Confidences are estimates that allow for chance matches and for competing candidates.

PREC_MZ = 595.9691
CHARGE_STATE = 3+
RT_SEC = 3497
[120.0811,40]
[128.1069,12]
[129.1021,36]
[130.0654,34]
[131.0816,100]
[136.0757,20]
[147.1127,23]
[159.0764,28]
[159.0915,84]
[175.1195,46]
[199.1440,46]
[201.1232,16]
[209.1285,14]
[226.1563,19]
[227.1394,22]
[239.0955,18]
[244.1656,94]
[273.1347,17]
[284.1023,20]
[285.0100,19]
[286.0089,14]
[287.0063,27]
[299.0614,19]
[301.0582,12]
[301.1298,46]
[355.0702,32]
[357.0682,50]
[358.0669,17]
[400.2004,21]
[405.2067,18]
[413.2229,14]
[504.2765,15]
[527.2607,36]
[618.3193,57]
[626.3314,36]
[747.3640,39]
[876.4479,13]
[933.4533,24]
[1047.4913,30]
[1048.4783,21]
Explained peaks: 175.1195 [y1 +R] | 405.2067 [y3 +TE] | 504.2765 [y4 +V] | 618.3193 [y5 +N] | 747.3640 [y6 +E] | 933.4533 [y7 +W] | 1047.4913 [y8 +N] | 227.1394 [b2 +[Acetyl]-AI] | 413.2229 [b3 +W] | 527.2607 [b4 +N] | 626.3314 [b5 +V] | 209.1285 [b2-H2O] | 199.1440 [a2] | 400.2004 [internal-WNV] | 159.0915 [W immonium]
Sequence: [Acetyl]-AIWNVINWENVTER
Estimated probability: 99%
Modified residues: acetylation on the N-terminus
Molecular formula: C81H120N22O24
Theoretical neutral mass: 1784.8846 Da
Precursor error: +0.5 ppm
Share of listed intensity explained: 40%
From protein: Superoxide dismutase [Mn], mitochondrial (SOD2, P04179)

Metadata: Source species: Homo sapiens. Recorded for this sample: material: ejaculated spermatozoa. The digesting enzyme was trypsin. Fragmentation method: HCD.